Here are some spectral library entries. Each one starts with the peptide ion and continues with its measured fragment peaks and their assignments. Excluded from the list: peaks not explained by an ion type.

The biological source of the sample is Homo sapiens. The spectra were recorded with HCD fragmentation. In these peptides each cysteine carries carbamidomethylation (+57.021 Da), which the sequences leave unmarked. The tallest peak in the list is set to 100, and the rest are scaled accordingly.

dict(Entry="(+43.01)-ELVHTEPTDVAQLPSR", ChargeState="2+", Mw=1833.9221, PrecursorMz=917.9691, msms=[
    (173.056, 30, "b1"),
    (175.119, 7, "y1"),
    (209.140, 4, "internal-VH-CO"),
    (221.104, 4, "internal-HT-H2O"),
    (237.134, 11, "internal-VH"),
    (239.114, 20, "internal-HT"),
    (258.145, 5, "a2"),
    (286.140, 54, "b2"),
    (338.183, 5, "internal-VHT"),
    (342.178, 10, "y3-NH3"),
    (350.145, 5, "internal-HTE-H2O"),
    (359.204, 19, "y3"),
    (368.157, 15, "internal-HTE"),
    (385.208, 15, "b3"),
    (451.268, 5, "internal-LVHT"),
    (472.286, 7, "y4"),
    (522.267, 25, "b4"),
    (600.349, 5, "y5"),
    (605.305, 8, "b5-H2O"),
    (623.313, 9, "b5"),
    (671.381, 10, "y6"),
    (716.863, 22, "y13-H2O^2"),
    (725.868, 18, "y13^2"),
    (726.370, 19, "y13^2+i"),
    (734.351, 4, "b6-H2O"),
    (752.354, 6, "b6"),
    (766.402, 5, "y14-H2O^2"),
    (770.452, 37, "y7"),
    (885.481, 7, "y8"),
    (909.460, 6, "precursor-NH3^2"),
    (1083.579, 100, "y10"),
    (1194.612, 6, "y11-H2O"),
    (1212.621, 38, "y11"),
    (1313.670, 60, "y12"),
    (1450.728, 30, "y13")
])
Confidence: 99%

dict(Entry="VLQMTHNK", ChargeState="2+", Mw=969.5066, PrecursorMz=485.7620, msms=[
    (110.072, 7, "imm H"),
    (129.103, 10, "y1-H2O"),
    (130.087, 3, "y1-NH3"),
    (147.114, 5, "y1"),
    (185.166, 100, "a2"),
    (213.161, 32, "b2"),
    (239.115, 6, "internal-TH"),
    (242.150, 13, "internal-LQ"),
    (244.130, 3, "y2-NH3"),
    (252.109, 6, "internal-HN"),
    (261.157, 20, "y2"),
    (341.220, 12, "b3"),
    (352.145, 2, "internal-MTH-H2O"),
    (353.160, 4, "internal-THN"),
    (370.154, 4, "internal-MTH"),
    (370.681, 24, "y6-H2O^2"),
    (371.173, 37, "y6-NH3^2"),
    (379.686, 10, "y6^2"),
    (381.191, 3, "y3-NH3"),
    (398.216, 22, "y3"),
    (436.228, 29, "y7^2"),
    (482.240, 3, "y4-NH3"),
    (498.216, 5, "internal-QMTH"),
    (499.265, 27, "y4"),
    (630.304, 56, "y5"),
    (740.353, 32, "y6-H2O"),
    (741.339, 66, "y6-NH3"),
    (758.363, 67, "y6"),
    (853.432, 2, "y7-H2O"),
    (854.419, 4, "y7-NH3"),
    (871.449, 22, "y7")
])
Confidence: 99%

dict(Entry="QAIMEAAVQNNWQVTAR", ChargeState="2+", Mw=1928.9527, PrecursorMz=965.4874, msms=[
    (175.118, 11, "y1"),
    (200.104, 7, "b2"),
    (246.157, 12, "y2"),
    (313.188, 18, "b3"),
    (332.128, 8, "internal-MEA"),
    (347.205, 46, "y3"),
    (446.271, 18, "y4"),
    (573.276, 9, "b5"),
    (574.336, 13, "y5"),
    (627.278, 9, "b6-NH3"),
    (644.311, 13, "b6"),
    (698.322, 15, "b7-NH3"),
    (715.344, 15, "b7"),
    (760.410, 11, "y6"),
    (814.413, 33, "b8"),
    (956.480, 48, "precursor-H2O^2"),
    (956.982, 85, "precursor-NH3^2"),
    (988.509, 51, "y8"),
    (1116.556, 100, "y9"),
    (1215.629, 40, "y10"),
    (1286.673, 35, "y11"),
    (1357.689, 39, "y12")
])
Confidence: 99%

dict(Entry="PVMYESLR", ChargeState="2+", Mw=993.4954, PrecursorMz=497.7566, msms=[
    (136.076, 16, "imm Y"),
    (158.093, 6, "y1-NH3"),
    (169.134, 94, "a2"),
    (173.129, 6, "internal-SL-CO"),
    (175.120, 35, "y1"),
    (183.114, 5, "internal-SL-H2O"),
    (197.130, 42, "b2"),
    (201.125, 13, "internal-SL"),
    (231.115, 5, "internal-VM"),
    (267.117, 6, "internal-MY-CO"),
    (271.179, 4, "y2-NH3"),
    (288.204, 27, "y2"),
    (295.112, 4, "internal-MY"),
    (328.170, 4, "b3"),
    (358.211, 4, "y3-NH3"),
    (375.237, 20, "y3"),
    (504.284, 10, "y4"),
    (667.344, 32, "y5"),
    (781.362, 7, "y6-NH3"),
    (798.385, 100, "y6"),
    (897.455, 24, "y7")
])
Confidence: 99%